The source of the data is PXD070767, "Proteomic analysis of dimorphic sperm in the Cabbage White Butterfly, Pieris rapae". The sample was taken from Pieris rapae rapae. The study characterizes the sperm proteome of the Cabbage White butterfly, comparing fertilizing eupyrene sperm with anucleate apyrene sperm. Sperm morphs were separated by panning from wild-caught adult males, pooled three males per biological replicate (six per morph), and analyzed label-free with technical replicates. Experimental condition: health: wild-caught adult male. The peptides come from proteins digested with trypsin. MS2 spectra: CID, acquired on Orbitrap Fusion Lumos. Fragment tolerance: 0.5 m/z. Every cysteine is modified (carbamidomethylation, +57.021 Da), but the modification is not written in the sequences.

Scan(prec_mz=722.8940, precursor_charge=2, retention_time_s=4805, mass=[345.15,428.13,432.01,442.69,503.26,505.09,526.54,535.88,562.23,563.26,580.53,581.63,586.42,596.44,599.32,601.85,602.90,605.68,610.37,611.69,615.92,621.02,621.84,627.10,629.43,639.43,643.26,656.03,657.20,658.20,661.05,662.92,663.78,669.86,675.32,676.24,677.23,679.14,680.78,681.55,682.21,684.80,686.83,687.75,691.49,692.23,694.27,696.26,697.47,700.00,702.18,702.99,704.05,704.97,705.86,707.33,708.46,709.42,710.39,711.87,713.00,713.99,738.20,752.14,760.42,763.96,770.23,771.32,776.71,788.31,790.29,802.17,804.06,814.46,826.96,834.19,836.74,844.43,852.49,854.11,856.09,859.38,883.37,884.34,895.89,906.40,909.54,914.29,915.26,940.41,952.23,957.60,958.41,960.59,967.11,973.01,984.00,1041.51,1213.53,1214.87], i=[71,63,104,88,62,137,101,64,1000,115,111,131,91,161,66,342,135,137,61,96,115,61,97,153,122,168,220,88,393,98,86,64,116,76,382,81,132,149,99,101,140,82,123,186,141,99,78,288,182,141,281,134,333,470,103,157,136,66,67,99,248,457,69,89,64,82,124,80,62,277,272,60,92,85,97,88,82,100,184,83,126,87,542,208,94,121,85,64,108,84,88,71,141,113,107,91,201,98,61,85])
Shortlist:
* IIEETAILGCLGR (confident)
Elemental formula: C62H109N17O20S
Theoretical neutral mass: 1443.7756 Da
Precursor error: -1.5 ppm
Backbone bonds with an ion: 7 of 12
Source protein: 3-hydroxypropionyl-coenzyme A dehydratase (PIBRA_LOCUS1446, A0A9P0X1C2)
Residues whose order the peaks leave open: I1-T5, G12-R13
Fragment matches: y(3) at 345.15; y(4) at 505.09; y(5) at 562.23; y(5) isotope at 563.26; b(6) at 657.20; y(6) at 675.32; y(6) isotope at 676.24; precursor-H2O++ at 713.99; b(7) at 770.23; y(7) at 788.31; y(8) at 859.38; b(8) at 883.37; b(8) isotope at 884.34; b(9) at 940.41; b(11) at 1213.53